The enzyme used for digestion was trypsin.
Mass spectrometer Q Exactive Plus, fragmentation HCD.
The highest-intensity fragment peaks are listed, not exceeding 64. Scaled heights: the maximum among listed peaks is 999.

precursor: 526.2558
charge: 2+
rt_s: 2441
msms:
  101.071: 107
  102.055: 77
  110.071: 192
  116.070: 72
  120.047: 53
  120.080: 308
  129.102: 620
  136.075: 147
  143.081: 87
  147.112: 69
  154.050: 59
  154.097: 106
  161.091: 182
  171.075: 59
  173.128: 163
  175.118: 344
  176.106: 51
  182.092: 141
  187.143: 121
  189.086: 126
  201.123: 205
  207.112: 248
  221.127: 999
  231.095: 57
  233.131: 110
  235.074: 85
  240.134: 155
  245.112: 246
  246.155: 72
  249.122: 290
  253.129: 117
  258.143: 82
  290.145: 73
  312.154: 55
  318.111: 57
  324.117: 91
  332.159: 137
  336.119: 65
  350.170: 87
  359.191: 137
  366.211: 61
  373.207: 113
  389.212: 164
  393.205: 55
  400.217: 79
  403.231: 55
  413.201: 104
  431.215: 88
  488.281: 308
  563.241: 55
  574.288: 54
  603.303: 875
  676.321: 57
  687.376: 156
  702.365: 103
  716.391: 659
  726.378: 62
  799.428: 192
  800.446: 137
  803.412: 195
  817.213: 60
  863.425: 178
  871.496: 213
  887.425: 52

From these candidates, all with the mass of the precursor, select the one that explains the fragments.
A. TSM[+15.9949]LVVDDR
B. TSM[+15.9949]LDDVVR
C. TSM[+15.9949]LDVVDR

The answer is C. How many b and y ions match? 7 for A, 7 for B and 9 for C.

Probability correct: 0.99
Fragment assignments:
a2: 161.091
b2-H2O: 171.075
y1: 175.118
b2: 189.086
y2: 290.145
b3-H2O: 318.111
b3: 336.119
y3: 389.212
y4: 488.281
y5: 603.303
y6: 716.391
y7-CH4SO: 799.428
y7: 863.425